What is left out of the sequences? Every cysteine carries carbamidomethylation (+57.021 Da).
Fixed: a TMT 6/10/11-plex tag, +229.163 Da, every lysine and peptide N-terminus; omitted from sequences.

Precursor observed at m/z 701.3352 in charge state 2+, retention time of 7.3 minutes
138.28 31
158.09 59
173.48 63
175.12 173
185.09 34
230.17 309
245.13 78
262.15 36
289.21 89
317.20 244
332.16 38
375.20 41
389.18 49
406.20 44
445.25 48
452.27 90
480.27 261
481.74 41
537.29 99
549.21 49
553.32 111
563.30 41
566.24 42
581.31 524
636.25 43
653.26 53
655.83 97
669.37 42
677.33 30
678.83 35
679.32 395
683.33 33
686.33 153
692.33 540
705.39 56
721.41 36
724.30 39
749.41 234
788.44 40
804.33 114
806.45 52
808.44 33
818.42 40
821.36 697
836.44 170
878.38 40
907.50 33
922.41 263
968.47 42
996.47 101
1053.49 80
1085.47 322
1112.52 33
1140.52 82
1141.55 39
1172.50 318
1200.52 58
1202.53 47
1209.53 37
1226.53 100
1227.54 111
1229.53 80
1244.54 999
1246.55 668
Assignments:
  158.09 y1-17
  175.12 y1
  230.17 cleaved tag
  245.13 y2-17
  262.15 y2
  289.21 a1
  317.20 b1
  332.16 y3-17
  389.18 y4-17
  406.20 y4
  452.27 a2
  480.27 b2
  549.21 y5-17
  553.32 a3
  563.30 b3-18
  566.24 y5
  581.31 b3
  636.25 y6-17
  692.33 parent-18^2
  721.41 a5
  724.30 y7
  749.41 b5
  804.33 y8-17
  808.44 a6
  818.42 b6-18
  821.36 y8
  836.44 b6
  922.41 y9
  968.47 a7
  996.47 b7
  1053.49 b8
  1085.47 y10
  1112.52 a9
  1140.52 b9
Rank 1: SYTPASCGSSR
Reliability: 99%
Modifications: only the fixed ones
Calculated monoisotopic mass: 1400.6557 Da
Precursor error: +0.1 ppm
Bond coverage: 10 of 10
Source protein: Pherophorin domain-containing protein (CHLRE_06g299150v5, A0A2K3DQU3)
Protein positions: 328-338
Specificity: one end was not made by the enzyme

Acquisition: The material is from Chlamydomonas reinhardtii. Experimental condition: material: extracellular vesicles from culture medium. Protease: trypsin. Run on Orbitrap Fusion, fragmented with HCD.